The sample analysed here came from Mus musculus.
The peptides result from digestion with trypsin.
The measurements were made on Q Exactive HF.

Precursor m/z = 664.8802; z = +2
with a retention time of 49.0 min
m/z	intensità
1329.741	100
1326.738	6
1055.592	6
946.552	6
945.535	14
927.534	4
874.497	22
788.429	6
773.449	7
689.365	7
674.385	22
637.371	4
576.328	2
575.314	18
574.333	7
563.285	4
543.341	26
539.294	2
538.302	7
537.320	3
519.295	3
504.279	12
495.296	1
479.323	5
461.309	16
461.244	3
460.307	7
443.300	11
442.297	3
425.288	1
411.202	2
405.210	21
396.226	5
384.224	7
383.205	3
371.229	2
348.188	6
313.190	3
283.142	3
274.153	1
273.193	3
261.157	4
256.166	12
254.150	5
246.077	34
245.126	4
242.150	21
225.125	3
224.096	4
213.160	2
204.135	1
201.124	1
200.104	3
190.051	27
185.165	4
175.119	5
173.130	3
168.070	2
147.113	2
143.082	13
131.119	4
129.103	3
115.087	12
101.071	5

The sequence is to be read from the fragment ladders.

Precursor neutral mass is 1327.746 Da (m/z 664.8802, charge state 2+).

Series: y; read from: C-terminus; start: water plus a proton (19.018):
y1 147.113: +128.095 = K
y2 204.135: +57.022 = G
y3 261.157: +57.022 = G
y4 348.188: +87.031 = S
y5 405.210: +57.022 = G
y6 504.279: +99.069 = V
y7 575.314: +71.035 = A
y8 674.385: +99.071 = V
y9 773.449: +99.064 = V
y10 874.497: +101.048 = T
y11 945.535: +71.038 = A
Taking the last y ion from MH+ leaves 383.22 = a gap (residues unknown)

b ions, from the N-terminus, starting at a proton (1.007):
b? 143.082: +142.075 = maybe A + A
b? 256.166: +113.084 = L/I
b? 384.224: +128.058 = Q

Sequence with mass gaps: (142.075 Da)LQATVVAVGSGGK. Any L could be I.

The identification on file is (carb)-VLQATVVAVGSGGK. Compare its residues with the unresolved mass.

(carb)-V accounts for the 142.075 gap (calc. 142.074).
Its calculated mass is 1327.746 Da, and the precursor gives 1327.746.

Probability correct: 90%
Fragment annotation: 674.385 is y(8), 874.497 is y(10), 405.210 is y(5), 575.314 is y(7), 945.535 is y(11), 143.082 is b(1), 115.087 is a(1), 504.279 is y(6), 256.166 is b(2), 538.302 is b(5)-H2O, 773.449 is y(9), 384.224 is b(3), 348.188 is y(4), 1055.592 is y(12)-H2O, 101.071 is Imm-Q, 637.371 is b(6)-H2O, 927.534 is y(11)-H2O, 261.157 is y(3), 129.103 is y(1)-H2O, 313.190 is internal LQA, 147.113 is y(1), 371.229 is internal ATVV, 204.135 is y(2)